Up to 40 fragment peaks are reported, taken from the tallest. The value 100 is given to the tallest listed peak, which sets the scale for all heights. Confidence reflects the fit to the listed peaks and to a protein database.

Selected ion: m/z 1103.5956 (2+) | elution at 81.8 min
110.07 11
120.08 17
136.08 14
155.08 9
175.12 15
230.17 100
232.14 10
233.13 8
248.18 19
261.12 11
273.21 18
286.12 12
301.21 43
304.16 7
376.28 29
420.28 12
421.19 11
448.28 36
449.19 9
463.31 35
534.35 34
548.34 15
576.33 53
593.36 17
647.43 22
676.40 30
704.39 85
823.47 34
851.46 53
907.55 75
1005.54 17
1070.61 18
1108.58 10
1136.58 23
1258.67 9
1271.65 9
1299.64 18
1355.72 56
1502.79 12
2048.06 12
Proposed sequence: (tmt)-AFQQFPGMYPYLASK(tmt), probability 99%
Formula: C100[13C]8H158N20[15N]2O25S
Calculated mass: 2205.1698 Da
Mass error: +3.1 ppm
Protein match: Photosystem II extrinsic protein U (psbU, Q31M07)
Order not shown by the fragments: P10-Y11
Assignments: y1 +K(tmt) 376.28, y2 +S 463.31, y3 +A 534.35, y4 +L 647.43, y6 +PY 907.55, y7 +Y 1070.61, y9 +GM 1258.67, y10 +P 1355.72, y11 +F 1502.79, b1 +(tmt)-A 301.21, b2 +F 448.28, b3 +Q 576.33, b4 +Q 704.39, b5 +F 851.46, b7 +PG 1005.54, b8 +M 1136.58, b9 +Y 1299.64, a1 273.21, a2 420.28, a3 548.34, a4 676.40, a5 823.47, a8 1108.58, a9 1271.65, int(PG) 155.08, int(YP-CO) 233.13, int(YP) 261.12, int(PGM) 286.12, int(PGMY) 449.19, immonium F 120.08, immonium Y 136.08, whole tag 230.17

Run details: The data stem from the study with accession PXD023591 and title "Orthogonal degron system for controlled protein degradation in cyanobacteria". Sampled organism(s): Synechococcus elongatus PCC 7942 = FACHB-805. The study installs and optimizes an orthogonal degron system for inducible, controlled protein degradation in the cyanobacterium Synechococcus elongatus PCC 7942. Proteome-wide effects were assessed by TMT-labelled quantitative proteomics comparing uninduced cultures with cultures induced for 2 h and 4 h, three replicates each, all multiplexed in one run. Digestion protease: trypsin.